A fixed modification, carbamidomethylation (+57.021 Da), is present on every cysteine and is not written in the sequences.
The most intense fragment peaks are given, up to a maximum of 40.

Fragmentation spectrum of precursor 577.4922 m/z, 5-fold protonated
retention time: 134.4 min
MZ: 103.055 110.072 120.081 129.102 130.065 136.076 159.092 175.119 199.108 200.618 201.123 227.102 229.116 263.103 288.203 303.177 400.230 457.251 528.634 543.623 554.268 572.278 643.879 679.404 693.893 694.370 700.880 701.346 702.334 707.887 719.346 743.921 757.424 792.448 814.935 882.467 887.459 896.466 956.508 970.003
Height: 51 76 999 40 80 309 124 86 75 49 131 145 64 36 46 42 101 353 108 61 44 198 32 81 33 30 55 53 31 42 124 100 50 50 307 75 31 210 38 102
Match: DLLEDKILHSHLVDYFPEFDGPQR (high, 99%)
Bonds covered: 12 of 23
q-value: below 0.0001
From protein: Guanine nucleotide-binding protein subunit alpha-11 (Gna11, P21278)
Protein positions: 277-300
Taxon: Mus musculus
Measured neutral mass: 2882.425 Da
Annotated peaks: 175.119 [y1], 303.177 [y2], 400.230 [y3], 200.618 [y3²⁺], 457.251 [y4], 572.278 [y5], 719.346 [y6], 229.116 [b2], 707.887 [b12²⁺], 757.424 [b13²⁺], 814.935 [b14²⁺], 543.623 [b14³⁺], 896.466 [b15²⁺], 970.003 [b16²⁺], 554.268 [y5-H2O], 887.459 [b15-H2O²⁺], 201.123 [a2], 199.108 [int(PE-CO)], 227.102 [int(PE)], 263.103 [int(FD)], 110.072 [imm H], 120.081 [imm F], 136.076 [imm Y]

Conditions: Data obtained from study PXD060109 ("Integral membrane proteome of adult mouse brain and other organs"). The sample under study is from Mus musculus. The sample: genotype: wild type; material: intestine; extract: integral membrane fraction (carbonate-extracted); time: adult. Proteolysis was carried out with trypsin.